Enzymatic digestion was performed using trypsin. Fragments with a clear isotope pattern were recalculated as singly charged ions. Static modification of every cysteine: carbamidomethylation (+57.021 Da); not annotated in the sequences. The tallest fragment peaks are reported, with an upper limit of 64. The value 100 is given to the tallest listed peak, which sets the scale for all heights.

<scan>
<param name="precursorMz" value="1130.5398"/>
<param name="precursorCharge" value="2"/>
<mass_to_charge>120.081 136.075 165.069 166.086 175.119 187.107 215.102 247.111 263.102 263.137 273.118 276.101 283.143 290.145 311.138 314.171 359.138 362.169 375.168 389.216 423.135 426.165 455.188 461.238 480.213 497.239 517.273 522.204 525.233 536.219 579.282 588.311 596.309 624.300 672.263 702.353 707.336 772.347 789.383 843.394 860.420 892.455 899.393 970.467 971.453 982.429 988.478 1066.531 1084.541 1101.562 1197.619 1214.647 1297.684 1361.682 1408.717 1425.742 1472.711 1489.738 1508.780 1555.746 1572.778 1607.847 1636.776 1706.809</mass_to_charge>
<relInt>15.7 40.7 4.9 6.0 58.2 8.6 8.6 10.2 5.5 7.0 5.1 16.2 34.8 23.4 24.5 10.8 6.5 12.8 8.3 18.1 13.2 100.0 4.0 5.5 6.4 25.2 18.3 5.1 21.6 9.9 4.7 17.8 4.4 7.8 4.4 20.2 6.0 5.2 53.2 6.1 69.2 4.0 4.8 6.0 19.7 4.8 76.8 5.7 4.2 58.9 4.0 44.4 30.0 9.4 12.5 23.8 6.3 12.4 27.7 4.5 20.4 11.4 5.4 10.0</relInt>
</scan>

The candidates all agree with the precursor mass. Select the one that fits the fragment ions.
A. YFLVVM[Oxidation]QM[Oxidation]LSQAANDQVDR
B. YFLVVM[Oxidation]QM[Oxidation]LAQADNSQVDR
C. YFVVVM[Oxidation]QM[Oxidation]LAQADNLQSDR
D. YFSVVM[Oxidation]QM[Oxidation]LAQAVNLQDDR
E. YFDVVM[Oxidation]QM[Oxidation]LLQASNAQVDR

The peptide is YFDVVM[Oxidation]QM[Oxidation]LLQASNAQVDR (E).

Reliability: 0.99
Peaks accounted for: 120.081 = imm(F) | 136.075 = imm(Y) | 175.119 = y1 | 187.107 = int. DV-CO | 215.102 = int. DV | 247.111 = int. VM[Oxidation] | 263.102 = int. FD | 273.118 = y2-NH3 | 276.101 = int. M[Oxidation]Q | 283.143 = a2 | 290.145 = y2 | 311.138 = b2 | 314.171 = int. DVV | 362.169 = int. FDV | 375.168 = int. VM[Oxidation]Q | 389.216 = y3 | 423.135 = int. M[Oxidation]QM[Oxidation] | 426.165 = b3 | 461.238 = int. FDVV | 497.239 = a4 | 517.273 = y4 | 522.204 = int. VM[Oxidation]QM[Oxidation] | 525.233 = b4 | 536.219 = int. M[Oxidation]QM[Oxidation]L | 588.311 = y5 | 596.309 = a5 | 624.300 = b5 | 702.353 = y6 | 707.336 = b6-CH4SO | 789.383 = y7 | 843.394 = y8-NH3 | 860.420 = y8 | 899.393 = b7 | 970.467 = y9-H2O | 971.453 = y9-NH3 | 982.429 = b8-CH4SO | 988.478 = y9 | 1084.541 = y10-NH3 | 1101.562 = y10 | 1197.619 = y11-NH3 | 1214.647 = y11 | 1297.684 = y12-CH4SO | 1361.682 = y12 | 1425.742 = y13-CH4SO | 1472.711 = y13-NH3 | 1489.738 = y13 | 1572.778 = y14-CH4SO | 1636.776 = y14